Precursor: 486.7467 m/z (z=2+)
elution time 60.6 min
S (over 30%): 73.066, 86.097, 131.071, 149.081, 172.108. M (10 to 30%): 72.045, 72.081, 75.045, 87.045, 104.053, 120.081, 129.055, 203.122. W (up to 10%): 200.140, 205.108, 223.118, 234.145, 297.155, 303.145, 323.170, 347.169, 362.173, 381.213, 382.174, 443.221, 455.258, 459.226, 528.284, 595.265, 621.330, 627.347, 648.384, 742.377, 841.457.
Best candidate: MVDVFFSK [99%]
PTMs: none
Chemical formula: C46H69N9O12S
Calculated monoisotopic mass: 971.4786 Da
Precursor mass error: +0.2 ppm
Cleavages seen: 6 of 7
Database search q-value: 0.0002
Source protein: Uncharacterized protein (PF3D7_1366300, A0A5K1K933)
Species: Plasmodium falciparum
Order taken from the database: S7-K8
Annotated peaks:
203.122  a2
120.081  immonium F
104.053  immonium M
72.081  immonium V
742.377  y6
234.145  y2
528.284  y4
627.347  y5
381.213  y3
841.457  y7

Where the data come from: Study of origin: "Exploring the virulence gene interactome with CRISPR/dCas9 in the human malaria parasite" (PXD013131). Sample: Plasmodium falciparum 3D7. Experimental condition: strain: 3D7. The proteins underwent trypsin digestion. Which instrument and fragmentation? Q Exactive HF-X and HCD.